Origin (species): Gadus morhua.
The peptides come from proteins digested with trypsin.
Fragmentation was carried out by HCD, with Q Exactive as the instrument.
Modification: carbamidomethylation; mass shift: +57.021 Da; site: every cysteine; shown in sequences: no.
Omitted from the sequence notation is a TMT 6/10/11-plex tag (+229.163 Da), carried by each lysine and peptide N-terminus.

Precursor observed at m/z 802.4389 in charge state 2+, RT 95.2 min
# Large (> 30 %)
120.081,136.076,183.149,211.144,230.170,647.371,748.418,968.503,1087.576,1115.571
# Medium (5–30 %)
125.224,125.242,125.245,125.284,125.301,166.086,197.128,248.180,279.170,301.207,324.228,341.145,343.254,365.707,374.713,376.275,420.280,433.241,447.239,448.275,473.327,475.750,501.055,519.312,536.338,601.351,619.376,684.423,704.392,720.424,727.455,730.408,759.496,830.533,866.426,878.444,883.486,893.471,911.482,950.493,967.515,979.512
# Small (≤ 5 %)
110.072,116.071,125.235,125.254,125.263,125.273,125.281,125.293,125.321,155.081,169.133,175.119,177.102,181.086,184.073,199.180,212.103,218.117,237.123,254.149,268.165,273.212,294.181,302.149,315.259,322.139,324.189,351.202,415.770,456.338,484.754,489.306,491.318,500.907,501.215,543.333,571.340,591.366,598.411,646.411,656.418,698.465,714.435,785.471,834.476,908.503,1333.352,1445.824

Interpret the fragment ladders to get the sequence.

With a charge of 2+, the precursor at m/z 802.4389 amounts to 1602.863 Da as a neutral molecule.

The y-ion series, read from the C-terminus, with a start of 19.018 (water plus a proton):
y1 166.086: +147.068 = F
y2 279.170: +113.084 = L/I
y4 489.306: +210.136 = maybe L/I + P; order not shown
Intact peptide (MH+) less the final y ion: 1114.56 = an open gap

b ladder from the N-terminus, baseline proton = 1.007:
b1 301.207: +300.200 = A with the terminal +229.16
b2 448.275: +147.068 = F
b3 519.312: +71.037 = A
b4 647.371: +128.059 = Q
b5 748.418: +101.047 = T
b6 911.482: +163.064 = Y
b7 968.503: +57.021 = G
b8 1115.571: +147.068 = F

Result: AFAQTYGF<gap 210.136>LF, incomplete where a mass is shown. Any L could be I.

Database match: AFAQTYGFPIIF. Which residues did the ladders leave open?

210.136: PI, 210.137 by calculation
Calculated mass 1602.865 Da; observed 1602.863 Da.

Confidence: 0.99
Interpreted peaks: 120.08 = imm(F); 136.08 = imm(Y); 166.09 = y1; 183.15 = int PI-CO; 211.14 = int PI; 230.17 = cleaved tag; 273.21 = a1; 279.17 = y2; 301.21 = b1; 302.15 = int GFP; 322.14 = int TYG; 324.23 = int PII; 420.28 = a2; 448.28 = b2; 489.31 = y4; 491.32 = a3; 519.31 = b3; 619.38 = a4; 647.37 = b4; 720.42 = a5; 730.41 = b5-H2O; 748.42 = b5; 883.49 = a6; 893.47 = b6-H2O; 911.48 = b6; 950.49 = b7-H2O; 968.50 = b7; 1087.58 = a8; 1115.57 = b8